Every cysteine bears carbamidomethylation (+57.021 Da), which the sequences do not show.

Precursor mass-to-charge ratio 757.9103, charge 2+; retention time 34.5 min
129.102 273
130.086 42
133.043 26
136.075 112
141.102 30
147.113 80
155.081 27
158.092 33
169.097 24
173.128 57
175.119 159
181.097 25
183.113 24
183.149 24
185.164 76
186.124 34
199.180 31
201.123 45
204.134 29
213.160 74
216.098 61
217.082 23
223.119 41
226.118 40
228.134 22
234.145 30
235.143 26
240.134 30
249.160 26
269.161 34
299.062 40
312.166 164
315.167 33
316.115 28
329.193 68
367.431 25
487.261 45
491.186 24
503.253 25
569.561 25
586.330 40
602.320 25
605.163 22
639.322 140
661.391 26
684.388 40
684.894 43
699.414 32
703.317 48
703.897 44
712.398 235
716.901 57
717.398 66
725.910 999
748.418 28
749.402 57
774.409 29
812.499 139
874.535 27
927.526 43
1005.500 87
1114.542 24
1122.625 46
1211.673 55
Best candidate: M[Oxidation]RNGIDILVGTPGR (99%)
Modified residues: oxidation on M1 | Error: +1.7 ppm | Share of listed intensity explained: 49% | Bond coverage: 9 of 13 | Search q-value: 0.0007 | Source protein: Nucleolar RNA helicase 2 (DDX21, Q9NR30) | Taxon: Homo sapiens
Assigned peaks:
  175.119 y1
  329.193 y3
  487.261 y5
  586.330 y6
  699.414 y7
  812.499 y8
  927.526 y9
  1211.673 y12
  684.388 y13²⁺
  703.317 b6
  158.092 y1-NH3
  312.166 y3-NH3
  639.322 b6-CH4SO
  1122.625 b11-CH4SO
  725.910 p-CH4SO²⁺
  749.402 p-NH3²⁺
  684.894 y13²⁺ M+1

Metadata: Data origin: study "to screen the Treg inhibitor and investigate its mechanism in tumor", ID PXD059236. The sample comes from Homo sapiens. The sample: strain: HEK293T expressing RUNX1-Clu-Myc; genotype: overexpression of RUNX1-Clu-Myc; treatment: MG132 then Lanatoside C; dose: MG132 5 µM; time: MG132 1 h, then Lanatoside C 6 h. The sample was digested using trypsin. Fragmentation: HCD; instrument: Orbitrap Fusion Lumos.